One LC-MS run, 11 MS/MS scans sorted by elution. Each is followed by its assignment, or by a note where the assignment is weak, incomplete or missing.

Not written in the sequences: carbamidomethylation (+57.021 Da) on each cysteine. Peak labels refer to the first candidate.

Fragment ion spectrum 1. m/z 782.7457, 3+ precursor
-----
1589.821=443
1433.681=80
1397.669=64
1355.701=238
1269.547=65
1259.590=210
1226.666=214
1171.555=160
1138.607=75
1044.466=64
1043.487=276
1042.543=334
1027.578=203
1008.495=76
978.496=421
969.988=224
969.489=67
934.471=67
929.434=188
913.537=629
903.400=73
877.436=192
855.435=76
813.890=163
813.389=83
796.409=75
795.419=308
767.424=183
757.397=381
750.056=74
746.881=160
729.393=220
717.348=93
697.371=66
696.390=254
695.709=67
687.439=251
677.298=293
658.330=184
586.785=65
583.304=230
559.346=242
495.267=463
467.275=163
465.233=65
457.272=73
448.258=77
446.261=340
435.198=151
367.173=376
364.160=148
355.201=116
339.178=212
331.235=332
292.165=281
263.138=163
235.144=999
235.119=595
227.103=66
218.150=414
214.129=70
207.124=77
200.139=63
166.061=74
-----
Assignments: none made
Assignment: no peptide assigned

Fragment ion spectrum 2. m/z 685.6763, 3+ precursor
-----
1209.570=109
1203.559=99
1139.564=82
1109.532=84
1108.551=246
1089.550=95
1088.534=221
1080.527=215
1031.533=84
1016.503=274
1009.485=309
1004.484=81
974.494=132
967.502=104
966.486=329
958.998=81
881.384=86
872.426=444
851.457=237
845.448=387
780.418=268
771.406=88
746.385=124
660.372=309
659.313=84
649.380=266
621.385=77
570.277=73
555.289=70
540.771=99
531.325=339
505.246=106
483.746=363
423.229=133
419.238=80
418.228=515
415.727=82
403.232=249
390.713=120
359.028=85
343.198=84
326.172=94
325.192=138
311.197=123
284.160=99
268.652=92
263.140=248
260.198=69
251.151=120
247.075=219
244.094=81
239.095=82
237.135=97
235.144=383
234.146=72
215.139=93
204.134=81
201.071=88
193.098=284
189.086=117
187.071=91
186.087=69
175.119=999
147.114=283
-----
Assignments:
ion	m/z
y1	175.12
GQ internal	186.09
AD internal	187.07
ADG internal	244.09
b2	251.15
b4^2	268.65
b5^2	325.19
b6^2	390.71
y3	403.23
y7^2	423.23
b8^2	483.75
y4	531.33
b10^2	540.77
a5	621.39
b5	649.38
y5	660.37
y6-NH3	771.41
b6	780.42
y7	845.45
b7	851.46
b8	966.49
y8	974.49
b10	1080.53
y10	1088.53
y11	1203.56
b11	1209.57
Assignment: HLREIMADGGEGQEKLDR as its M+1 isotope, high, 99%
Bond coverage: 12 of 17 | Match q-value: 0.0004 | From protein: phosphoenolpyruvate--protein phosphotransferase (SAMN04488557_3643, A0A1I7NUA9)

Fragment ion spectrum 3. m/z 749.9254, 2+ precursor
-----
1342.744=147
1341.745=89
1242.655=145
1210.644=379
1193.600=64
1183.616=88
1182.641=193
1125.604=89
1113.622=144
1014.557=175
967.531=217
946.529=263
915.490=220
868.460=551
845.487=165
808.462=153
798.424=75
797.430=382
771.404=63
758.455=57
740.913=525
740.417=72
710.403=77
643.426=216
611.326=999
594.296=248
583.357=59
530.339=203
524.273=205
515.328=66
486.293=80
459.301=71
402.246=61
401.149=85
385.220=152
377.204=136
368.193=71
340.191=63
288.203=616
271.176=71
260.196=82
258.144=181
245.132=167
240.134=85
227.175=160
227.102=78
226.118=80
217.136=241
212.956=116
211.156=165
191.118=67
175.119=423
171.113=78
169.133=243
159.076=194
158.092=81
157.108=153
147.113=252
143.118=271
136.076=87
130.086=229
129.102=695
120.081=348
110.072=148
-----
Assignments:
ion	m/z
y1-H2O	157.11
y1-NH3	158.09
y1	175.12
GPA internal	226.12
AVS-H2O internal	240.13
AVS internal	258.14
y2-NH3	271.18
y2	288.20
b3-NH3	368.19
b3	385.22
b5	583.36
precursor-H2O^2	740.42
precursor-NH3^2	740.91
b8	808.46
y9	915.49
y10	1014.56
y11	1113.62
a12	1182.64
b12	1210.64
y12	1242.66
y13	1341.75
y13 isotope	1342.74
Assignment: RVEVVGPAVSSELR as its M+1 isotope, high, 99%
Bond coverage: 8 of 13 | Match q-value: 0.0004

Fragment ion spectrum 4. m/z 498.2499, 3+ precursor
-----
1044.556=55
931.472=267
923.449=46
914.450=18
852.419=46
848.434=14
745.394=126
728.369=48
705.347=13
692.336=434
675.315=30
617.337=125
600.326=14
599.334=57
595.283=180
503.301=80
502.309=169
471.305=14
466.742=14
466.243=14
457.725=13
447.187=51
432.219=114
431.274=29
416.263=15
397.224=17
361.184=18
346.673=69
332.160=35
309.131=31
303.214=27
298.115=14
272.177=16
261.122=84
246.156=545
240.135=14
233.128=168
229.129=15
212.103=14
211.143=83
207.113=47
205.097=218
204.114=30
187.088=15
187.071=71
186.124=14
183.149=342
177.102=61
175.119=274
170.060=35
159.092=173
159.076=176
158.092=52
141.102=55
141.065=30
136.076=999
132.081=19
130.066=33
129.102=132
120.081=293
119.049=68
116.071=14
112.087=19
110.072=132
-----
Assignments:
ion	m/z
immonium R-NH3	112.09
immonium Y	136.08
y1-NH3	158.09
a2	159.08
immonium W	159.09
y1	175.12
PI-CO internal	183.15
b2	187.07
PI internal	211.14
YP-CO internal	233.13
YP internal	261.12
y2	303.21
AYP internal	332.16
PIW internal	397.22
y3	431.27
b4	447.19
y7-NH3^2	457.73
y7^2	466.24
y7^2 isotope	466.74
y4	502.31
y5	617.34
y6-NH3	728.37
y6	745.39
y7-NH3	914.45
y7	931.47
y8	1044.56
Assignment: DAYPIWQDAQKR as its M+2 isotope, fairly high, 90%
Bond coverage: 9 of 11 | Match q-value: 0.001 | From protein: MarR family transcriptional regulator (HYPDE_30283, N0BB21)

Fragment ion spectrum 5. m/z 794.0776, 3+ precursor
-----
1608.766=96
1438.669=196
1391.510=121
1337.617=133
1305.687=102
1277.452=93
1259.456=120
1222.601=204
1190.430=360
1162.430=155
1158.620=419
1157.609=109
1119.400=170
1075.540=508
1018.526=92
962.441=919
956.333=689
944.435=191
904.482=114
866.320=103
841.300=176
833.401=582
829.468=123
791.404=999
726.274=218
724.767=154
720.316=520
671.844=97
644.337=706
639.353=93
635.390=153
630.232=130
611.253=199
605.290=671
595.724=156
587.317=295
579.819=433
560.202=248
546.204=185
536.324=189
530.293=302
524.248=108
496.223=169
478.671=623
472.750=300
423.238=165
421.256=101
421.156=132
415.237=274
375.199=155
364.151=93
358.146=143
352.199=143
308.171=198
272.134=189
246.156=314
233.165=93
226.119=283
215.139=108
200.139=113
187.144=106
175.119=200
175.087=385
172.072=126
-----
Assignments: none made
Assignment: no peptide assigned

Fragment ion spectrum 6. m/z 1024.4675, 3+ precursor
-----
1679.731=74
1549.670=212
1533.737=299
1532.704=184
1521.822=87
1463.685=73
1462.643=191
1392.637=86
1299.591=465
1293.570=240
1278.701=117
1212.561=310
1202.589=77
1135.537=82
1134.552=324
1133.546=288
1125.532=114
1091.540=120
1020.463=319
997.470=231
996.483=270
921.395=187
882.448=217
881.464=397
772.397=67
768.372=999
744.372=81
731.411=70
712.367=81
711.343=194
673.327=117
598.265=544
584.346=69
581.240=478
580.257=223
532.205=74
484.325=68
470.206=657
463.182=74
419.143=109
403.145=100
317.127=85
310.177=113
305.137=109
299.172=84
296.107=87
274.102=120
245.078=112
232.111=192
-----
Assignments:
ion	m/z
DE internal	245.08
b3	274.10
GIQ internal	299.17
y2	310.18
CVG internal	317.13
b4	403.15
SSED internal	419.14
ADEF internal	463.18
y3	470.21
b5-H2O	532.21
y4-H2O	580.26
y4-NH3	581.24
y4	598.27
y5	711.34
y6	768.37
y7	881.46
b9	921.40
y8	996.48
b10	1020.46
y9	1125.53
b11	1133.55
b11 isotope	1134.55
y10	1212.56
b12	1293.57
y11	1299.59
b13	1392.64
y12	1462.64
y13	1549.67
Assignment: SADEFAGKN[Deamidated]VLCVGASYSSEDIGIQCYK as its M+2 isotope, fairly high, 90%
Bond coverage: 19 of 27 | From protein: Trimethylamine monooxygenase (SAMN04488557_1747, A0A1I7NDY7)

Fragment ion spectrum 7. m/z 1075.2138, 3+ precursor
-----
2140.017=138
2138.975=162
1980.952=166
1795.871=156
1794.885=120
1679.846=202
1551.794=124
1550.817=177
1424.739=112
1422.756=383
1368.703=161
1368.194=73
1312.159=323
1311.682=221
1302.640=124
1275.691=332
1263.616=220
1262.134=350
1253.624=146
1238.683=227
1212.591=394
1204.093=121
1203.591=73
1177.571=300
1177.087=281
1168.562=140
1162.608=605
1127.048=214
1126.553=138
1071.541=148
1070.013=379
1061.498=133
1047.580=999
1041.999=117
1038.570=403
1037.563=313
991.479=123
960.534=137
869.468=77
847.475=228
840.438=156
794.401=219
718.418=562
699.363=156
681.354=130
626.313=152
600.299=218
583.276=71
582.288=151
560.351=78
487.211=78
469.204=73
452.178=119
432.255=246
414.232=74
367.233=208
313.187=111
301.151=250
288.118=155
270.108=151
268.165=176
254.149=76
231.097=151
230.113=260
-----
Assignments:
ion	m/z
TQ internal	230.11
ET internal	231.10
b3-H2O	270.11
b3	288.12
TQA internal	301.15
QAL internal	313.19
TQAL internal	414.23
y3	432.26
b5-H2O	469.20
b5	487.21
y4	560.35
b6-H2O	582.29
b6-NH3	583.28
b6	600.30
b7-H2O	681.35
b7	699.36
y6	718.42
y14^2	840.44
y7	847.48
b9	869.47
y8	960.53
y9	1047.58
y19-NH3^2	1061.50
y19^2	1070.01
y20^2	1126.55
y20^2 isotope	1127.05
y10	1162.61
y21-NH3^2	1168.56
y21^2	1177.09
y22-H2O^2	1203.59
y22-NH3^2	1204.09
y22^2	1212.59
y23-NH3^2	1253.62
y23^2	1262.13
y11	1275.69
y24-H2O^2	1302.64
y24^2	1311.68
y25^2	1368.19
y25^2 isotope	1368.70
y12	1422.76
y13	1550.82
y14	1679.85
y15	1794.89
y17	1980.95
Assignment: GETQALVVATLGTGEDEQFIDSLEGTKKER as its M+2 isotope, high, 99%
Bond coverage: 21 of 29 | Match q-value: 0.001

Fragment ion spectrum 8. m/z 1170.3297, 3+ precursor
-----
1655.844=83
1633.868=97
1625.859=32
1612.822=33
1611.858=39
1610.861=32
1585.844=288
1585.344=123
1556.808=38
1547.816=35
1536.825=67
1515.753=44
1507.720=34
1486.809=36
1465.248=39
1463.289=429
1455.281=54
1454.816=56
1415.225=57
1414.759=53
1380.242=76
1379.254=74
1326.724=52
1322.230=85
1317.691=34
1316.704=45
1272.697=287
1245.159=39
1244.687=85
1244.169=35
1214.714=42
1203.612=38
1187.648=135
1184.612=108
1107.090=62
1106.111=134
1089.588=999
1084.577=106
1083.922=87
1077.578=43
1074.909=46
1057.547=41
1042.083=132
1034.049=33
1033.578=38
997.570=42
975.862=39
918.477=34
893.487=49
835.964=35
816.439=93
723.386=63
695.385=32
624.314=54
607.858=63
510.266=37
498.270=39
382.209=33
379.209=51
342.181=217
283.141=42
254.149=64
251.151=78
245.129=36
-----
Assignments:
ion	m/z
PAN internal	283.14
PPF internal	342.18
PANV internal	382.21
y11^2	607.86
PPFPAN internal	624.31
y15^2	835.96
y9-NH3	997.57
y19-NH3^2	1033.58
y19^2	1042.08
y20^2	1077.58
y31^3	1089.59
y21^2	1106.11
y22^2	1187.65
y11	1214.71
y23^2	1244.17
y24^2	1272.70
y25^2	1322.23
y12-NH3	1326.72
y26^2	1379.25
y27^2	1414.76
y28^2	1463.29
y29^2	1536.83
y30^2	1585.34
y30^2 isotope	1585.84
y31^2	1633.87
Assignment: LKPPFPANVGLYGAPTTINNVESIAVTGEILRR as its M+1 isotope, fairly high, 90%
Bond coverage: 15 of 32 | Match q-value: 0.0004 | From protein: NADH-quinone oxidoreductase subunit F (HYPDE_28868, N0B5H5)

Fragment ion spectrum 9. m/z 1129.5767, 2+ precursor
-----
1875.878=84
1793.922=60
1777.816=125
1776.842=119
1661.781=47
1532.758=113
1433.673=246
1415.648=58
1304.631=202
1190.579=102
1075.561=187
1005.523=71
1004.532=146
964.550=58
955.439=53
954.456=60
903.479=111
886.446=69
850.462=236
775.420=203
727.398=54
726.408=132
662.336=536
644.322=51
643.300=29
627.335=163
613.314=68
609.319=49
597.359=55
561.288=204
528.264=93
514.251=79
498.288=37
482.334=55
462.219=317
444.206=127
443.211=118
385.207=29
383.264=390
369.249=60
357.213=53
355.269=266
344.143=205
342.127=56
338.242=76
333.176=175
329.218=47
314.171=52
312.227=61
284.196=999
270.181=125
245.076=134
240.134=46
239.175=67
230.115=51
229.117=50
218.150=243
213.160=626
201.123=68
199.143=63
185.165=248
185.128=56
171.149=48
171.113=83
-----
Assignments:
ion	m/z
AV internal	171.11
VV-CO internal	171.15
LA internal	185.13
a2	185.17
VV internal	199.14
y2-NH3	201.12
b2	213.16
y2	218.15
T[Formyl]V internal	229.12
TQ internal	230.12
DT[Formyl] internal	245.08
AVV internal	270.18
b3	284.20
VVD internal	314.17
y3	333.18
VDT[Formyl] internal	344.14
a4	355.27
b4	383.26
AVVD internal	385.21
VVDT[Formyl] internal	443.21
y4-H2O	444.21
y4	462.22
b5	482.33
y5	561.29
b6	597.36
y6-H2O	644.32
y6	662.34
b7	726.41
y7	775.42
y8-NH3	886.45
y8	903.48
y9	1004.53
y10	1075.56
y11	1190.58
y12	1304.63
y13-H2O	1415.65
y13	1433.67
y14	1532.76
y15	1661.78
y17	1875.88
Assignment: VLAVVDT[Formyl]VENDATQITVEDAK, fairly high, 90%
Bond coverage: 18 of 20 | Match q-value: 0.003 | From protein: Transcription termination/antitermination protein NusA (nusA, N0BCN7)

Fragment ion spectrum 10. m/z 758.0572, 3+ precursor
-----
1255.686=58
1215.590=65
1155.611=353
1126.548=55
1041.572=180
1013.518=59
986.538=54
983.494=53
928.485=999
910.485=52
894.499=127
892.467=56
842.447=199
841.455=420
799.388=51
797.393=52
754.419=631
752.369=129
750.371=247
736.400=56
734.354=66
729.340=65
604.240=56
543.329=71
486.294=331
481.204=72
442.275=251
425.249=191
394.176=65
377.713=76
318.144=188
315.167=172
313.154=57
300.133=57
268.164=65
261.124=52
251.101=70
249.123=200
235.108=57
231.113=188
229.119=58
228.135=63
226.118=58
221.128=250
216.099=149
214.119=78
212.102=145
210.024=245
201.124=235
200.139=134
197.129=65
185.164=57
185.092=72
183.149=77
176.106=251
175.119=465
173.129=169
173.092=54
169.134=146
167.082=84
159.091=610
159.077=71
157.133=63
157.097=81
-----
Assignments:
ion	m/z
y1	175.12
PGL internal	268.16
PNT internal	313.15
TVN internal	315.17
y7^2	377.71
y4-NH3	425.25
y4	442.28
y5	543.33
y7-H2O	736.40
y7	754.42
y8	841.46
y9-H2O	910.49
y9	928.49
y10	1041.57
y11	1155.61
Assignment: FNSVASYFTVNISSPNTPGLR as its M+1 isotope, fairly high, 85%
Bond coverage: 8 of 20 | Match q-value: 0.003 | From protein: Dihydroorotate dehydrogenase (quinone) (pyrD, A0A1I7MXQ3)

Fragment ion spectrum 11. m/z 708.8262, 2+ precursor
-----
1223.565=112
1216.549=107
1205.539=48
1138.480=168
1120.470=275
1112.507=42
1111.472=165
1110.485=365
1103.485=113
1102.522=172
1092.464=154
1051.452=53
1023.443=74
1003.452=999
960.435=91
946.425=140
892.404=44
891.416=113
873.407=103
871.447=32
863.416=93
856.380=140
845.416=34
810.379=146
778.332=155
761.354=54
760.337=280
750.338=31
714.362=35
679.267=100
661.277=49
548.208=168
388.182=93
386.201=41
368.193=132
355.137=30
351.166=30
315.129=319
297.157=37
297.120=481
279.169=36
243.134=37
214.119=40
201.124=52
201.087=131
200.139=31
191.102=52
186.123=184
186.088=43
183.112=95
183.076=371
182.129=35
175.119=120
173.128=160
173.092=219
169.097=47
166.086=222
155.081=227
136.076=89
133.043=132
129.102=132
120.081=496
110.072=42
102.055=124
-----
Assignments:
ion	m/z
a1	102.06
immonium F	120.08
immonium C(cam)	133.04
y1	166.09
a2	173.09
SI-CO internal	173.13
b2-H2O	183.08
SI-H2O internal	183.11
AN internal	186.09
NV-CO internal	186.12
b2	201.09
SI internal	201.12
NV internal	214.12
y2	279.17
b3-H2O	297.12
b3	315.13
b7	679.27
a8	750.34
b8	778.33
a9	863.42
b9-H2O	873.41
b9	891.42
y8	946.43
y9	1003.45
b10	1051.45
y10	1102.52
a11	1110.49
b11-H2O	1120.47
b11	1138.48
y11	1216.55
Assignment: EANVGGEVICSIF plus a sodium ion in place of a proton (+21.982 Da), site not determined, fairly high, 90%
From protein: Small ribosomal subunit protein uS8 (rpsH, N0BDH1)

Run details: Sample origin: Hyphomicrobium sp. MC8b. Experimental condition: strain: MC8b; material: cells; medium: mineral minimal medium; time: exponential phase; genome: PRJEB40967. The protein sample was treated with trypsin for digestion. Recorded on Q Exactive HF.